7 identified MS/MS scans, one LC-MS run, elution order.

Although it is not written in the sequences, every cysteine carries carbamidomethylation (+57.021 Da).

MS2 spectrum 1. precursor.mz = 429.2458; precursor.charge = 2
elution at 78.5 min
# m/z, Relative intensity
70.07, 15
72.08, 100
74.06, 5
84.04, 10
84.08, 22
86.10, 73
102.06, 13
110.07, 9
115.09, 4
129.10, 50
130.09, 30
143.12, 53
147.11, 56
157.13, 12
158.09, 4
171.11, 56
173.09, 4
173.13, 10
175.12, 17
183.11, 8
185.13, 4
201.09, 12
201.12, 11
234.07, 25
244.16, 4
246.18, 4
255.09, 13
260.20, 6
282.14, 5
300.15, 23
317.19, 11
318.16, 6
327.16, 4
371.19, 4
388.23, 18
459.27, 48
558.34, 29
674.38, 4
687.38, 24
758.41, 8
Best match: VAEVAAAAR
Estimated confidence: 0.99
Marked peaks:
- y1, 175.12
- y3, 317.19
- y4, 388.23
- y5, 459.27
- y6, 558.34
- y7, 687.38
- y8, 758.41
- b2, 171.11
- b3, 300.15
- y1-NH3, 158.09
- b3-H2O, 282.14
- a2, 143.12
- internal-AE-CO, 173.09
- internal-AE, 201.09
- internal-AEVA, 371.19
- immonium V, 72.08
- immonium E-H2O, 84.04
- immonium E, 102.06

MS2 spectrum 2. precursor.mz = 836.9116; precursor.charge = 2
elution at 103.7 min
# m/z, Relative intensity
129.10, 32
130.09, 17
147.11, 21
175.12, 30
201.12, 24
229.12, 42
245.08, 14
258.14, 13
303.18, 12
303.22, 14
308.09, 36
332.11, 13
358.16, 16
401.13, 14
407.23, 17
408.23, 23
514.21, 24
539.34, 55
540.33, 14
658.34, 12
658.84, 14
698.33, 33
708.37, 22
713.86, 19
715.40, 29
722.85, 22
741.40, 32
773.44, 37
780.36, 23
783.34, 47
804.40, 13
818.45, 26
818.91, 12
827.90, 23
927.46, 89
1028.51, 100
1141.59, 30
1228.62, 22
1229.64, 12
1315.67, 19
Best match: IDESSLTGESDHVRK
Estimated confidence: 0.99
Marked peaks:
- y1, 147.11
- y2, 303.22
- y4, 539.34
- y6, 741.40
- y8, 927.46
- y9, 1028.51
- y10, 1141.59
- y11, 1228.62
- y12, 1315.67
- y12^2, 658.34
- y13^2, 722.85
- y14^2, 780.36
- b2, 229.12
- b3, 358.16
- y1-H2O, 129.10
- y1-NH3, 130.09
- y13-H2O^2, 713.86
- b5-H2O, 514.21
- a2, 201.12
- precursor-H2O^2, 827.90
- internal-DE, 245.08
- internal-DES, 332.11
- y12^2 13C, 658.84

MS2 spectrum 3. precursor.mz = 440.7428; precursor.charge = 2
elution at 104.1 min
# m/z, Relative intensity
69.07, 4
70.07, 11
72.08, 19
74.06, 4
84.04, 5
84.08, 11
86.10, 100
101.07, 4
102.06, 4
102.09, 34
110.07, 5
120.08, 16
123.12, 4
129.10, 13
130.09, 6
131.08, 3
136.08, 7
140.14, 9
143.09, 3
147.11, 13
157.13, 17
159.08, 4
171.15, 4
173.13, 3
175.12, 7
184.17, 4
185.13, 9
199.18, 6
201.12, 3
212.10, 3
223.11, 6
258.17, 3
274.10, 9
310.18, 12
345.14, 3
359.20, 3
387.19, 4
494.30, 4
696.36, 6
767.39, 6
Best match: IASDALYK
Estimated confidence: 0.99
Marked peaks:
- y1, 147.11
- y2, 310.18
- y4, 494.30
- y6, 696.36
- y7, 767.39
- b2, 185.13
- b4, 387.19
- y1-H2O, 129.10
- y1-NH3, 130.09
- a2, 157.13
- internal-AS-CO, 131.08
- internal-AS, 159.08
- internal-ASD, 274.10
- internal-ASDA, 345.14
- immonium K-NH3, 84.08
- immonium L/I, 86.10
- immonium Y, 136.08

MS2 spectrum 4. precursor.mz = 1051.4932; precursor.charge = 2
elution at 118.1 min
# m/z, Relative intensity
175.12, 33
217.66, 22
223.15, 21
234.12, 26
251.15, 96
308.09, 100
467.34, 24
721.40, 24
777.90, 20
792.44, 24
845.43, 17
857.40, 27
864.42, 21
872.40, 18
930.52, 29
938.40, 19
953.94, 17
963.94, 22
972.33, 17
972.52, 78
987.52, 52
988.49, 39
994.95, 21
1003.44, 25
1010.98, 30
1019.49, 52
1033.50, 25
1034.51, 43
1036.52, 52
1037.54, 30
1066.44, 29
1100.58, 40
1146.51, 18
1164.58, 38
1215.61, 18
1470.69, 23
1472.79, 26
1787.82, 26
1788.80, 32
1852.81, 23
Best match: LHNNSEQDQPM(ox)AGFQLTR
Estimated confidence: 0.90
Marked peaks:
- y1, 175.12
- y6, 721.40
- y7, 792.44
- y9, 1036.52
- y10, 1164.58
- y17^2, 994.95
- b2, 251.15
- b8, 938.40
- b9, 1066.44
- y9-NH3, 1019.49
- y10-CH4SO, 1100.58
- y11-CH4SO, 1215.61
- a2, 223.15

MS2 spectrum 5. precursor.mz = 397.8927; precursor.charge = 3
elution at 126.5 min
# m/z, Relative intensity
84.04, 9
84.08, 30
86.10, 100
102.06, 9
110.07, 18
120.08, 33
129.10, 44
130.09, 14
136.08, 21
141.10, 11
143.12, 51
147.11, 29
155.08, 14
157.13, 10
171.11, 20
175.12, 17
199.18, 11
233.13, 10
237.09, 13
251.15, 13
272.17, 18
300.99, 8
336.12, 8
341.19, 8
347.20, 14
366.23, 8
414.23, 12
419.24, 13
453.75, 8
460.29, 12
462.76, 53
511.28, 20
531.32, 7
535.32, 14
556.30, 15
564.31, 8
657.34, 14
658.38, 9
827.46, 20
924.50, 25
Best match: VAPPGLTHFPR
Estimated confidence: 0.99
Marked peaks:
- y1, 175.12
- y2, 272.17
- y3, 419.24
- y4, 556.30
- y5, 657.34
- y7, 827.46
- y7^2, 414.23
- y8, 924.50
- y8^2, 462.76
- y9^2, 511.28
- y9^3, 341.19
- b2, 171.11
- b6, 535.32
- y8-H2O^2, 453.75
- b4-H2O, 347.20
- a2, 143.12
- internal-PG, 155.08
- immonium L/I, 86.10
- immonium H, 110.07
- immonium F, 120.08

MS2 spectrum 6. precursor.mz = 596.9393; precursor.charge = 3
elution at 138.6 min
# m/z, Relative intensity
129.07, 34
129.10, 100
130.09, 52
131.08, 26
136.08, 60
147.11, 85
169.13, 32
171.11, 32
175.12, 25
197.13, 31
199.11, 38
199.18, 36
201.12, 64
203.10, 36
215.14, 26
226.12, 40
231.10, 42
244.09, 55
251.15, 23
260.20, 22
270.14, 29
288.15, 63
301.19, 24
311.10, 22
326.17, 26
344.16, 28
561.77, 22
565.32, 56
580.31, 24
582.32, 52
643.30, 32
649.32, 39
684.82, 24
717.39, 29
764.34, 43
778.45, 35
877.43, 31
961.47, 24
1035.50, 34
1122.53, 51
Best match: GADIM(ox)YSGTIDCWRK
Estimated confidence: 0.99
Marked peaks:
- y1, 147.11
- y4, 649.32
- y6, 877.43
- y8, 1035.50
- y9, 1122.53
- y9^2, 561.77
- y10^2, 643.30
- b2, 129.07
- b3, 244.09
- y1-H2O, 129.10
- y1-NH3, 130.09
- immonium Y, 136.08

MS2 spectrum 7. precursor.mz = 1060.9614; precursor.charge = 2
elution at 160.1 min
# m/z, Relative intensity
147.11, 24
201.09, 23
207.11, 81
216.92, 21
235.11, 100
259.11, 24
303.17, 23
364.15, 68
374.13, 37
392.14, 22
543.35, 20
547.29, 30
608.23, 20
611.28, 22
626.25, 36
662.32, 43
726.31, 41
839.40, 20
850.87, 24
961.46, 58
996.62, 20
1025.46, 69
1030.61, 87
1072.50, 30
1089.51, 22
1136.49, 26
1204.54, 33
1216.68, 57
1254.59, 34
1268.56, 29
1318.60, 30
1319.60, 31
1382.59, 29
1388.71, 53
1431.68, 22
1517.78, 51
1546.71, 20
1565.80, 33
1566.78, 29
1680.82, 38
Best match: YAEFDLNDQGEIDM(ox)M(ox)GLK
Estimated confidence: 0.99
Marked peaks:
- y1, 147.11
- y5, 611.28
- y6, 726.31
- y7, 839.40
- y9, 1025.46
- y11, 1268.56
- y12, 1382.59
- b2, 235.11
- b3, 364.15
- b5, 626.25
- y5-CH4SO, 547.29
- y6-CH4SO, 662.32
- y9-CH4SO, 961.46
- y10-NH3, 1136.49
- y12-CH4SO, 1318.60
- y13-CH4SO, 1431.68
- b5-H2O, 608.23
- a2, 207.11
- internal-EFD-H2O, 374.13
- internal-EFD, 392.14
- y12-CH4SO 13C, 1319.60

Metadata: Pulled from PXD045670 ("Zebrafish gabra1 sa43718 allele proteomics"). Sample organism: Danio rerio. Recorded for this sample: material: whole brain homogenate. Peptides were produced with trypsin as the protease. Note that the instrument was Q Exactive.